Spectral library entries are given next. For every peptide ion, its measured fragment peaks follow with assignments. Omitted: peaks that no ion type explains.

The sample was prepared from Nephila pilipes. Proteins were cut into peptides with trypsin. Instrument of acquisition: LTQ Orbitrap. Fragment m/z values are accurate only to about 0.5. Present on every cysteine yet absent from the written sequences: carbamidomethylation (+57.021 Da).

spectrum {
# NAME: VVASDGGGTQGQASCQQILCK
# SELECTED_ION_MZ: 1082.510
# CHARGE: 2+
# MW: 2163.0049
420.31;23 "y3" / 533.29;14 "y4" / 661.49;9 "y5" / 726.34;10 "b9-H2O" / 744.43;6 "b9" / 789.44;11 "y6"
837.75;9 "y16-H2O++" / 847.17;40 "y16++" / 854.45;26 "b10-H2O" / 872.36;30 "b10" / 904.79;8 "y17++" / 911.30;15 "b11-H2O"
929.32;18 "b11" / 932.20;6 "y7-NH3" / 948.07;43 "y18++" / 983.68;64 "y19++" / 1036.47;64 "y8" / 1037.49;9 "y8 13C"
1039.33;27 "b12-H2O" / 1107.39;79 "y9" / 1110.43;22 "b13-H2O" / 1128.35;29 "b13" / 1197.42;16 "b14-H2O" / 1215.29;14 "b14"
1235.40;22 "y10" / 1292.55;100 "y11" / 1357.40;10 "b15-H2O" / 1375.38;8 "b15" / 1403.44;13 "y12-NH3" / 1420.51;32 "y12"
1503.55;14 "b16" / 1521.35;16 "y13" / 1578.55;12 "y14" / 1613.49;15 "b17-H2O" / 1631.39;19 "b17" / 1635.46;14 "y15"
1692.69;30 "y16" / 1744.48;61 "b18" / 1839.66;28 "b19-H2O" / 1857.51;45 "b19" / 1894.75;7 "y18"
}
Certainty: high

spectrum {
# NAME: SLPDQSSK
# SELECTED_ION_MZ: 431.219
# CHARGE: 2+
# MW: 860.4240
173.16;19 "a2" / 201.00;19 "b2" / 321.00;4 "y3" / 331.17;100 "y6++" / 413.24;3 "b4" / 661.28;95 "y6"
}
Certainty: high

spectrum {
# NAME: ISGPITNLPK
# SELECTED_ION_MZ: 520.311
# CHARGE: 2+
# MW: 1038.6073
173.13;5 "a2" / 201.06;12 "b2" / 240.14;4 "b3-H2O" / 244.31;15 "y2" / 355.17;2 "b4" / 391.73;14 "y7++"
420.20;69 "y8++" / 463.66;15 "y9++" / 468.13;5 "b5" / 471.24;4 "y4" / 511.25;31 "precursor-H2O++" / 572.36;12 "y5"
573.45;1 "y5 13C" / 685.44;6 "y6" / 778.42;15 "b8-H2O" / 782.41;23 "y7" / 783.48;3 "y7 13C" / 796.34;14 "b8"
797.32;1 "b8 13C" / 839.38;100 "y8" / 840.55;10 "y8 13C" / 908.42;4 "y9-H2O" / 926.46;32 "y9" / 927.65;3 "y9 13C"
}
Certainty: high

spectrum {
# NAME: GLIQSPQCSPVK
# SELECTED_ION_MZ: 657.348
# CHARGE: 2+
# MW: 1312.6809
284.04;4 "b3" / 343.21;7 "y3" / 430.31;10 "y4" / 481.16;10 "b5-H2O" / 499.16;11 "b5" / 506.75;21 "y9-H2O++"
515.84;34 "y9++" / 572.23;36 "y10++" / 590.14;6 "y5" / 648.38;40 "precursor-H2O++" / 718.25;3 "y6" / 724.29;2 "b7"
815.46;61 "y7" / 816.47;4 "y7 13C" / 866.48;4 "b8-H2O" / 884.31;9 "b8" / 902.40;100 "y8" / 971.39;8 "b9"
1012.52;9 "y9-H2O" / 1030.47;27 "y9" / 1031.52;2 "y9 13C" / 1149.35;4 "b11-H2O" / 1167.38;10 "b11"
}
Certainty: high